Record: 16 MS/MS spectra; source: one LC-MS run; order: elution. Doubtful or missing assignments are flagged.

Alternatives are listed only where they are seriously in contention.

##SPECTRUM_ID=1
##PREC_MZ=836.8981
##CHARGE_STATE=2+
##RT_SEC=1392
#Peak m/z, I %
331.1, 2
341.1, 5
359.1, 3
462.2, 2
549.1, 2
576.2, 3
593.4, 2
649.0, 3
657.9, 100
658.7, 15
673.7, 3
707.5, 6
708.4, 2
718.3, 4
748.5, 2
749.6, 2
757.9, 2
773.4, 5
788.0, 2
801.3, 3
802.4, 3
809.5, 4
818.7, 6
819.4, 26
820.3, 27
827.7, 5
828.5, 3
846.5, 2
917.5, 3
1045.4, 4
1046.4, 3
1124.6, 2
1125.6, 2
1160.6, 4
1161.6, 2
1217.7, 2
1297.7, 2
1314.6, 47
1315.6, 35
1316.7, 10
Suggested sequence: ASTVPGN(deam)GAAQAANAESR
How sure: 95%
Mods: deamidation on N7
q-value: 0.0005
Source protein: SH2 domain-containing protein (CHLRE_12g489150v5, A0A2K3D274)
Species: Chlamydomonas reinhardtii
Peak assignments:
331.1 → a4
341.1 → b4-H2O
359.1 → b4
462.2 → y4
576.2 → y5
649.0 → y14-H2O^2
657.9 → y14^2
707.5 → y15^2
718.3 → y7
757.9 → y16^2
801.3 → y17^2
809.5 → b10-H2O
846.5 → y8
917.5 → y9
1045.4 → y11
1046.4 → y11 M+1
1160.6 → y12
1161.6 → y12 M+1
1314.6 → y14
1315.6 → y14 M+1

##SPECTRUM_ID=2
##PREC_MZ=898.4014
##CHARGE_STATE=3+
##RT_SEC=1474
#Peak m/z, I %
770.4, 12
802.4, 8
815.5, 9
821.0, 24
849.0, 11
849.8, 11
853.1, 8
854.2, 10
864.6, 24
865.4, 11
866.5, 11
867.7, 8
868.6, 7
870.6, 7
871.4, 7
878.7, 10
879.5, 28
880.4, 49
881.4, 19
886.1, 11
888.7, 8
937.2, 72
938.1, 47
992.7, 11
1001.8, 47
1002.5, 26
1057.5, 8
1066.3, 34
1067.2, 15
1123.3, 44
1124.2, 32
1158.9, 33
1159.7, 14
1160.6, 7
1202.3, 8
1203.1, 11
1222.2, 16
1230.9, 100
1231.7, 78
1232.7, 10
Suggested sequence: VMGSANEEPAEEETDGSDQVQRPSK isolated at M+3
How sure: 50%
Close rivals: VMGSAN(deam)EEPAEEETDGSDQVQRPSK isolated at M+2 15%; VMGSANEEPAEEETDGSDQ(deam)VQRPSK isolated at M+2 10%; VMGSANEEPAEEETDGSDQVQ(deam)RPSK isolated at M+2 10%
Source protein: Paf1 complex component (CHLRE_12g520250v5, A0A2K3D431)
Species: Chlamydomonas reinhardtii
Peak assignments, taking the likeliest candidate:
821.0 → y23^3
853.1 → y15^2
864.6 → y24^3
888.7 → y16^2
937.2 → y17^2
1001.8 → y18^2
1066.3 → y19^2
1123.3 → y20^2
1158.9 → y21^2
1202.3 → y22^2
1230.9 → y23^2

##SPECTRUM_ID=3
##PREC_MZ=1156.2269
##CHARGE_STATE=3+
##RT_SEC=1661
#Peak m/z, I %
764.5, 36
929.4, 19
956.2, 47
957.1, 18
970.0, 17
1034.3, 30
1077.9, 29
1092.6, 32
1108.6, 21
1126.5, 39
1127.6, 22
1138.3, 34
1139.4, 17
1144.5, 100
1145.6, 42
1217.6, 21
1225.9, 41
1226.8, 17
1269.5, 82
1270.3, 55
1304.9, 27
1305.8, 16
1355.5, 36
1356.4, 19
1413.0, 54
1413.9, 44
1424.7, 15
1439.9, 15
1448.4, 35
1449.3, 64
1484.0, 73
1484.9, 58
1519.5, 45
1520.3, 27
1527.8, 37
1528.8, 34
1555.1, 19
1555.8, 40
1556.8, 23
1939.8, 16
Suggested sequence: SAGAAAAAADTASQPASRPASQPASQPASQ(deam)AASQAASR
How sure: 35%
Close rivals: SAGAAAAAADTASQ(deam)PASRPASQPASQPASQAASQAASR 20%; SAGAAAAAADTASQPASRPASQ(deam)PASQPASQAASQAASR 15%; SAGAAAAAADTASQPASRPASQPASQPASQAASQ(deam)AASR 5%
Peak assignments, taking the likeliest candidate:
929.4 → b12
970.0 → b22^2
1034.3 → y21^2
1077.9 → y22^2
1126.5 → b14-H2O
1127.6 → b14-H2O M+1
1144.5 → b14
1225.9 → y25^2
1269.5 → y26^2
1355.5 → y28^2
1413.0 → y29^2
1424.7 → b32^2
1439.9 → y30-H2O^2
1484.0 → y31^2
1519.5 → y32^2
1555.1 → y33^2
1555.8 → b18
1556.8 → b18 M+1

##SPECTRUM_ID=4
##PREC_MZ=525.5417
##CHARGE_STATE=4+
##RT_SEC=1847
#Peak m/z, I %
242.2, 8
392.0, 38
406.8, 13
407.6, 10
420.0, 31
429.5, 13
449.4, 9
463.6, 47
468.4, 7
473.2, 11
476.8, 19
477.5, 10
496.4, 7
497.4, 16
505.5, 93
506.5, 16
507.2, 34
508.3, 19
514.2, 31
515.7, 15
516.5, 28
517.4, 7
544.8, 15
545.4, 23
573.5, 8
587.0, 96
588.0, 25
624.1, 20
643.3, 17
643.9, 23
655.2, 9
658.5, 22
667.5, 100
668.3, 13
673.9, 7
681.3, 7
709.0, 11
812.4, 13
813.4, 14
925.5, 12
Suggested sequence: LNRPSLMIYGGTIKPGHSR isolated at M+2
How sure: 90%
Mods: none
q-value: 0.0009
Source protein: dihydroxy-acid dehydratase (CHLRE_03g206600v5, A8IX80)
Species: Chlamydomonas reinhardtii
Peak assignments:
392.0 → y11^3
406.8 → b7^2
429.5 → y12^3
463.6 → b8^2
473.2 → y13^3
476.8 → y9^2
496.4 → y10-H2O^2
505.5 → y10^2
515.7 → b14^3
544.8 → b9^2
573.5 → b10^2
587.0 → y11^2
643.3 → y12^2 or b12-H2O^2
709.0 → y13^2 or b13^2
812.4 → b7
925.5 → b8

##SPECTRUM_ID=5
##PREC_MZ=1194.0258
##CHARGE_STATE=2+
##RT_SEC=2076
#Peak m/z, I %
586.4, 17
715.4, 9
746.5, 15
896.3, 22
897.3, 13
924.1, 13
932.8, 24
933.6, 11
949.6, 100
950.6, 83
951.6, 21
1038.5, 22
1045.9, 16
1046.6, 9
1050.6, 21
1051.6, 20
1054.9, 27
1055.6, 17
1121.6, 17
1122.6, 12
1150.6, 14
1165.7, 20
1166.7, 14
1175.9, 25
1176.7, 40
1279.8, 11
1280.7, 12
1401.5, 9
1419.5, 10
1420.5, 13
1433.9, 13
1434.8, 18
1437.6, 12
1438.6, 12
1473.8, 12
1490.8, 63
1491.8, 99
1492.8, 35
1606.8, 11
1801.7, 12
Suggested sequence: YDEDEEDGPGGTATPHEGLQLR isolated at M+1
How sure: 90%
Mods: none
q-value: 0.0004
Source protein: PPM-type phosphatase domain-containing protein (CHLRE_03g201400v5, A0A2K3DZC7)
Species: Chlamydomonas reinhardtii
Peak assignments:
586.4 → y5
715.4 → y6
896.3 → b7
897.3 → b7 M+1
932.8 → y18^2
949.6 → y8
1050.6 → y9
1121.6 → y10
1122.6 → y10 M+1
1279.8 → y12
1419.5 → b14-H2O
1433.9 → y14
1437.6 → b14
1438.6 → b14 M+1
1473.8 → y15-NH3
1490.8 → y15

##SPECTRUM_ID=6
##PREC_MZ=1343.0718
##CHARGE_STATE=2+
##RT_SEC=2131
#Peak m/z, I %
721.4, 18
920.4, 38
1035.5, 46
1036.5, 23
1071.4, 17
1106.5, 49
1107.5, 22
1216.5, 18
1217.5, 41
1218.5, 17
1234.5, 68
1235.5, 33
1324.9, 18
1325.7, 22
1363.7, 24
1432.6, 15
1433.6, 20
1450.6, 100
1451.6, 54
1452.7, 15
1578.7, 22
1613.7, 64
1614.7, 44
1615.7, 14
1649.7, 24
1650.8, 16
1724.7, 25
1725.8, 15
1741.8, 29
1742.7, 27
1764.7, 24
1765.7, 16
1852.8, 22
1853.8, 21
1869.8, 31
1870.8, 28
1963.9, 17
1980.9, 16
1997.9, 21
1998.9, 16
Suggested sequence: SDNEQLQQQYSEQADAQDQMEAK isolated at M+1
How sure: 90%
Mods: none
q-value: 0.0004
Source protein: Methyl-accepting transducer domain-containing protein (CHLRE_12g560450v5, A0A2K3D5H8)
Species: Chlamydomonas reinhardtii
Peak assignments:
721.4 → y6
920.4 → y8
1035.5 → y9
1036.5 → y9 M+1
1071.4 → b9
1106.5 → y10
1107.5 → y10 M+1
1216.5 → b10-H2O or y11-H2O
1217.5 → b10-NH3
1218.5 → b10-NH3 M+1
1234.5 → y11 or b10
1363.7 → y12
1432.6 → b12-H2O or y13-H2O
1433.6 → b12-NH3 or y13-NH3
1450.6 → y13
1451.6 → y13 M+1
1578.7 → b13
1613.7 → y14
1614.7 → y14 M+1
1649.7 → b14
1650.8 → b14 M+1
1724.7 → y15-NH3
1725.8 → y15-NH3 M+1
1741.8 → y15
1742.7 → y15 M+1
1764.7 → b15
1765.7 → b15 M+1
1852.8 → y16-NH3
1853.8 → y16-NH3 M+1
1869.8 → y16
1870.8 → y16 M+1
1963.9 → b17
1980.9 → y17-NH3
1997.9 → y17
1998.9 → y17 M+1

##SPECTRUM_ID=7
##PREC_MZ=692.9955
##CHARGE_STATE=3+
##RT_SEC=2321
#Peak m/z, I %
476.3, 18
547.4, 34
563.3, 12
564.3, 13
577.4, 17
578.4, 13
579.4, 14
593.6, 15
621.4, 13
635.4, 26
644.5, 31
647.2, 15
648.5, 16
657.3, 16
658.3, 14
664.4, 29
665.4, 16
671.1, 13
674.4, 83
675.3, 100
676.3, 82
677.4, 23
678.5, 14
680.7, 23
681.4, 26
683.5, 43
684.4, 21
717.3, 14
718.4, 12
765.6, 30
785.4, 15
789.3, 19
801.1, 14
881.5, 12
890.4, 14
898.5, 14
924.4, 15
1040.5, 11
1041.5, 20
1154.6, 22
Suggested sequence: IREEAGELC(cam)QTLEADEGR isolated at M+1
How sure: 90%
Mods: carbamidomethylation on C9
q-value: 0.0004
Source protein: Phosphoribosyl-AMP cyclohydrolase domain-containing protein (CHLRE_13g576650v5, A0A2K3D041)
Species: Chlamydomonas reinhardtii
Peak assignments:
476.3 → y4
547.4 → y5
635.4 → b11-H2O^2
644.5 → b11^2
676.3 → y6
677.4 → y6 M+1
765.6 → b13^2
785.4 → b7
789.3 → y7
801.1 → b14^2
881.5 → b8-NH3
890.4 → y8
898.5 → b8
1040.5 → b9-H2O

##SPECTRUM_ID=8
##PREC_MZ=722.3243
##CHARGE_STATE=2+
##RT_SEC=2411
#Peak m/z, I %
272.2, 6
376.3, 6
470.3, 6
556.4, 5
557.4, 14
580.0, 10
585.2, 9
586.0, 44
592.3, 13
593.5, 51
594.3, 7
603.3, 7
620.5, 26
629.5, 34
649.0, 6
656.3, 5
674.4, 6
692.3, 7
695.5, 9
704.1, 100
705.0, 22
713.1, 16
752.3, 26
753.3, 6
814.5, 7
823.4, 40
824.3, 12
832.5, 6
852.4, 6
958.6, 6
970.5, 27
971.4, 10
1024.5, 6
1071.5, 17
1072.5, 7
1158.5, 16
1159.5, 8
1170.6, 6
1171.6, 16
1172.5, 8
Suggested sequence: N(deam)GLSTFAC(cam)SETQK
How sure: 95%
Mods: deamidation on N1 and carbamidomethylation on C8
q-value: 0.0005
Peak assignments:
376.3 → y3
580.0 → y10^2
592.3 → y5
603.3 → b6-H2O
674.4 → b7-H2O
692.3 → b7
713.1 → p-H2O^2
752.3 → y6
753.3 → y6 M+1
823.4 → y7
824.3 → y7 M+1
852.4 → b8
970.5 → y8
971.4 → y8 M+1
1071.5 → y9
1072.5 → y9 M+1
1158.5 → y10
1159.5 → y10 M+1

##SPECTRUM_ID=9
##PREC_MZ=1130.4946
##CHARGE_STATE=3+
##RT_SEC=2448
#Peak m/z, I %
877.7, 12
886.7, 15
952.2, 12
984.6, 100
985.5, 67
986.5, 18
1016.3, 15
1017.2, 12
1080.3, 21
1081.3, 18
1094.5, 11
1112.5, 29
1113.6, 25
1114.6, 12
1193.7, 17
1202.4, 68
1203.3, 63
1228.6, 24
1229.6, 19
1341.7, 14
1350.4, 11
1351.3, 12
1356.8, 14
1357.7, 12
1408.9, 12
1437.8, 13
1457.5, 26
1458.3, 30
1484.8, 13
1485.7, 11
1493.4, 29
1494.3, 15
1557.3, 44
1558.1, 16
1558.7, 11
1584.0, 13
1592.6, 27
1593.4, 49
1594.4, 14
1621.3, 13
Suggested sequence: RVEEPDEEPMEEETAMQQDEPQ(deam)ADVAQAGK isolated at M+2
How sure: 45%
Close rivals: RVEEPDEEPMEEETAMQ(deam)QDEPQADVAQAGK isolated at M+2 15%; RVEEPDEEPMEEETAMQQDEPQADVAQ(deam)AGK isolated at M+2 10%; RVEEPDEEPMEEETAMQQ(deam)DEPQADVAQAGK isolated at M+2 10%
Source protein: Coiled-coil domain-containing protein 86 (CHLRE_12g499000v5, A8JGI7)
Species: Chlamydomonas reinhardtii
Peak assignments, taking the likeliest candidate:
952.2 → b16^2
984.6 → b8
1016.3 → b17^2
1202.4 → b20^2 or y22^2
1341.7 → b11
1437.8 → y26^2
1493.4 → b26^2 or y27-H2O^2
1557.3 → b27^2
1584.0 → b28-H2O^2
1621.3 → b29^2

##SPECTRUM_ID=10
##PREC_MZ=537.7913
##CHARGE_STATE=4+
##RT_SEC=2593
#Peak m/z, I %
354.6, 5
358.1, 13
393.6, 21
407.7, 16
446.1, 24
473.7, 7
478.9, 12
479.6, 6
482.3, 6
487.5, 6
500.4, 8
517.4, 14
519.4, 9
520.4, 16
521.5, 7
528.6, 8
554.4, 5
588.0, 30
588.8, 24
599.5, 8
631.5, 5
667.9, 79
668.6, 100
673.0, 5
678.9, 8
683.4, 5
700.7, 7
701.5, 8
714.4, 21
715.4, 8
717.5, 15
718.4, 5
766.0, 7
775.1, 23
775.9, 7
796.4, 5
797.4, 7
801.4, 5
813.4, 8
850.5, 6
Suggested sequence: LKEVEDVC(cam)NPIIAEVYKK isolated at M+1
How sure: 90%
Mods: carbamidomethylation on C8
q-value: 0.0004
Peak assignments:
358.1 → b6^2
407.7 → b7^2
519.4 → y4-H2O
520.4 → y4-NH3
521.5 → y4-NH3 M+1
588.0 → y10^2
599.5 → b5
667.9 → y11^2 or b17^3
678.9 → y17^3
714.4 → b6
715.4 → b6 M+1
717.5 → y12^2
775.1 → y13^2
796.4 → b7-NH3
813.4 → b7
850.5 → y7

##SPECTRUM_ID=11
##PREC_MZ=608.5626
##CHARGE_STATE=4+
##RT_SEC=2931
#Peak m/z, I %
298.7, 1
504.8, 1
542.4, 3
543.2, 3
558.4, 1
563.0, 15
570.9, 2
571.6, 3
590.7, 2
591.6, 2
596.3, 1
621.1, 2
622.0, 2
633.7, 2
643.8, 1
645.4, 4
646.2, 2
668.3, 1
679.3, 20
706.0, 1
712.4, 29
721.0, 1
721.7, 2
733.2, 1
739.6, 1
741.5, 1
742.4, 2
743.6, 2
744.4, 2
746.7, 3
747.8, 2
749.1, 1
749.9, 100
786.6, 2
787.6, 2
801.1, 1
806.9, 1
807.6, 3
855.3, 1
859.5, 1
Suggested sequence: AILVTGHDMHDLHMLLEQTAGK isolated at M+1
How sure: 75%
Peak assignments:
542.4 → y14^3
621.1 → y11^2
633.7 → y6
645.4 → y17^3
746.7 → y7
747.8 → y7 M+1
807.6 → b8

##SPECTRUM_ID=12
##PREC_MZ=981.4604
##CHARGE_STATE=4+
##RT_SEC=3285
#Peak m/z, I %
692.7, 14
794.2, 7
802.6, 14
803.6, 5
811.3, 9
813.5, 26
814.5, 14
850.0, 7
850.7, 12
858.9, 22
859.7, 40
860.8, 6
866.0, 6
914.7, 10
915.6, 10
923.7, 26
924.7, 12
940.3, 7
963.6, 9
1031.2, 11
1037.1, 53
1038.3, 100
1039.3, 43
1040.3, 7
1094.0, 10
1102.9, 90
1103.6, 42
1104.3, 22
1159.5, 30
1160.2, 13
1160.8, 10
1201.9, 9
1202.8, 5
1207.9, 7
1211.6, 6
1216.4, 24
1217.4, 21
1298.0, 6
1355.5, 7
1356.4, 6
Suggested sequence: HYPGQTEPDGEDYNIEPVEEGPRPFFC(cam)LLDTGLK isolated at M+3
How sure: 85%
Mods: carbamidomethylation on C27
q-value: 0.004
Source protein: Large ribosomal subunit protein uL18 C-terminal eukaryotes domain-containing protein (CHLRE_14g621450v5, A8HP55)
Species: Chlamydomonas reinhardtii
Peak assignments:
692.7 → y18^3
802.6 → b14^2
811.3 → y21^3 or y14^2
813.5 → b7
814.5 → b7 M+1
858.9 → b15^2
923.7 → b16^2
940.3 → y16^2
1038.3 → y18^2
1102.9 → y19^2
1159.5 → y20^2
1211.6 → b11
1216.4 → y21^2
1298.0 → y22^2
1355.5 → y23^2

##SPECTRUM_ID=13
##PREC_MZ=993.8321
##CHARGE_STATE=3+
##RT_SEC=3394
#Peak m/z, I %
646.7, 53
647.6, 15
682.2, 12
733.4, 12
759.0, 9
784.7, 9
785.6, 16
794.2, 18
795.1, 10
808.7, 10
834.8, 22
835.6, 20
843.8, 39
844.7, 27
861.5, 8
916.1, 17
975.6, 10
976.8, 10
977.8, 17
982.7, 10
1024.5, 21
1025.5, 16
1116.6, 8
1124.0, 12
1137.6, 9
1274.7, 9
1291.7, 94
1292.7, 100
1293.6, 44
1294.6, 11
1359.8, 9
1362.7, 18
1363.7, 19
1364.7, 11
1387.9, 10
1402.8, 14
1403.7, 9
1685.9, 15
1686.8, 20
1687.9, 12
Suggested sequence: FLHDVVTAVQQATGFAPGLYQGDELDGK isolated at M+3
How sure: 85%
Mods: none
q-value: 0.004
Source protein: TRAF3-interacting protein 1 (CHLRE_11g467739v5, A8JBY2)
Species: Chlamydomonas reinhardtii
Peak assignments:
646.7 → y12^2
682.2 → y13^2
733.4 → y7
834.8 → y16^2 or b16-H2O^2
843.8 → b16^2
861.5 → y8
982.7 → b9
1024.5 → y9
1025.5 → y9 M+1
1137.6 → y10
1274.7 → y12-NH3
1291.7 → y12
1292.7 → b12-NH3
1293.6 → b12-NH3 M+1
1362.7 → y13
1363.7 → y13 M+1
1685.9 → b16

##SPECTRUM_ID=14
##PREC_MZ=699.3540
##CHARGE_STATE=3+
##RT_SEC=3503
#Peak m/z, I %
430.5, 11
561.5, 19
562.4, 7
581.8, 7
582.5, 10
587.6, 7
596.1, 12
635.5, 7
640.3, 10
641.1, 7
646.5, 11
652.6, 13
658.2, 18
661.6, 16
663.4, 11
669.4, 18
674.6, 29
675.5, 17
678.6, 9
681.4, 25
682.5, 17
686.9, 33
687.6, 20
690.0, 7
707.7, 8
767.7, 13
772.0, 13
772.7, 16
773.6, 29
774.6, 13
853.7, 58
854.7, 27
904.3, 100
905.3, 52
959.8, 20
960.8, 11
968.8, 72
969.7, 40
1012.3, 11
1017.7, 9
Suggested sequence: ASETYEVHSWMVLMGILK isolated at M+2
How sure: 99%
Mods: none
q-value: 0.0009
Source protein: ATP-dependent Clp protease ATP-binding subunit CLPT4, chloroplastic (CLPT4, A8J353)
Species: Chlamydomonas reinhardtii
Peak assignments:
430.5 → y4
561.5 → y5
562.4 → y5 M+1
596.1 → b10^2
652.6 → b11-H2O^2
658.2 → y11^2
661.6 → b11^2
663.4 → b6-H2O
674.6 → y6
681.4 → b6
707.7 → y12^2
767.7 → b13^2
772.0 → y13^2
773.6 → y7
774.6 → y7 M+1
853.7 → y14^2
904.3 → y15^2
968.8 → y16^2
1012.3 → y17^2

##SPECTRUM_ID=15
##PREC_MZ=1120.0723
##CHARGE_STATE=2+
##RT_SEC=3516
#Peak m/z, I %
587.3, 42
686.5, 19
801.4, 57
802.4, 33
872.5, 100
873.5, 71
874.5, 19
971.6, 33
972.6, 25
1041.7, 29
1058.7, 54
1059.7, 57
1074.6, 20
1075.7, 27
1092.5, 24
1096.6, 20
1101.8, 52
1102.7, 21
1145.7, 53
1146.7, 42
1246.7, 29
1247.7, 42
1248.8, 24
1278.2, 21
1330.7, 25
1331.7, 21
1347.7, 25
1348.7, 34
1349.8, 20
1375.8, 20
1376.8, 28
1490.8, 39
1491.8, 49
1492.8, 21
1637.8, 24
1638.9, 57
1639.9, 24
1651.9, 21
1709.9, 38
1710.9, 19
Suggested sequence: NTISLAFDETSSVADVDALLR isolated at M+2
How sure: 99%
Mods: none
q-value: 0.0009
Source protein: Glycine cleavage system P protein (CHLRE_12g534800v5, A8IVM9)
Species: Chlamydomonas reinhardtii
Peak assignments:
587.3 → y5
686.5 → y6
801.4 → y7
802.4 → y7 M+1
872.5 → y8
873.5 → y8 M+1
971.6 → y9
972.6 → y9 M+1
1041.7 → y10-NH3
1058.7 → y10
1074.6 → b10-H2O
1092.5 → b10
1145.7 → y11
1146.7 → y11 M+1
1246.7 → y12
1347.7 → b13-H2O
1348.7 → b13-NH3
1349.8 → b13-NH3 M+1
1375.8 → y13
1490.8 → y14
1637.8 → y15

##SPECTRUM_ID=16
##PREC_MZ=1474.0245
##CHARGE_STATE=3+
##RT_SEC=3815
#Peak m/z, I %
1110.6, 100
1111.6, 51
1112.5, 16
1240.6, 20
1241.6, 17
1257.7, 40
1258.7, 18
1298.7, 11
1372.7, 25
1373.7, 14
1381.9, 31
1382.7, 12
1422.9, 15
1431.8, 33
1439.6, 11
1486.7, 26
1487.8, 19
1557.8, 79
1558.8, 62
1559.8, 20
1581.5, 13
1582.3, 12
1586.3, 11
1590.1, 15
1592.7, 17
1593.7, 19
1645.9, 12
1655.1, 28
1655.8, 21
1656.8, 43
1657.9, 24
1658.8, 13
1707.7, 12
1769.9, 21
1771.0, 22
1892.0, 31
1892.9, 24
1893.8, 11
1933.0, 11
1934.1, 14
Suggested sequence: TGHFGWEDYFGPVVDAITTGGDYYLVANDFPGYLETQFR isolated at M+2
How sure: 90%
Mods: none
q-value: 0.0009
Peak assignments:
1110.6 → y9
1111.6 → y9 M+1
1240.6 → b10
1241.6 → b10 M+1
1257.7 → y10
1258.7 → y10 M+1
1372.7 → y11
1373.7 → y11 M+1
1381.9 → b25^2
1486.7 → y12
1487.8 → y12 M+1
1557.8 → y13
1558.8 → y13 M+1
1581.5 → b29^2 or y29-NH3^2
1590.1 → y29^2
1592.7 → b14
1593.7 → b14 M+1
1645.9 → b30-H2O^2
1655.1 → b30^2 or y30-NH3^2
1656.8 → y14
1657.9 → y14 M+1
1707.7 → b15
1769.9 → y15
1771.0 → y15 M+1
1892.0 → b17
1892.9 → b17 M+1
1933.0 → y16

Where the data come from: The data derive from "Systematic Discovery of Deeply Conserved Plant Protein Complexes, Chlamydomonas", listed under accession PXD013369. The sample was sourced from Chlamydomonas reinhardtii. Sample details: run type: fraction series; material: whole cells; fraction: 50. Cleavage enzyme: trypsin. Fragmentation | CID. Low-resolution MS/MS; allow 0.5 m/z on fragment masses.